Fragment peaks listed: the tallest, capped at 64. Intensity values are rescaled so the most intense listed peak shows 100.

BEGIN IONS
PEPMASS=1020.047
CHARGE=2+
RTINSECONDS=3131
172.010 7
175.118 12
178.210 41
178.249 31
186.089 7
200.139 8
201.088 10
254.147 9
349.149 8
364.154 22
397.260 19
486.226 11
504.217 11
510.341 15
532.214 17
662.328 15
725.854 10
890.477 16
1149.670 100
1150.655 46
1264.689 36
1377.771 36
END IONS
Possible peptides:
1. AEYANIIDPSINLDLHLK (highly likely)
PTMs: none; Calculated monoisotopic mass: 2038.0735 Da; Intensity explained: 56%; Backbone bonds with an ion: 7 of 17; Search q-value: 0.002; Neutral mass: 2038.079 Da
Fragment annotation: 397.260 = y3 | 510.341 = y4 | 1149.670 = y10 | 1264.689 = y11 | 1377.771 = y12 | 201.088 = b2 | 364.154 = b3 | 532.214 = b5-NH3 | 186.089 = AN internal | 349.149 = YAN internal

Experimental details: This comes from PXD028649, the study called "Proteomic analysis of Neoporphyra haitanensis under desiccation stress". Organism of origin: Pyropia haitanensis. Conditions of this sample: material: thalli; treatment: hydrated (control). Proteins were digested with trypsin. Instrument: Orbitrap Fusion Lumos, HCD.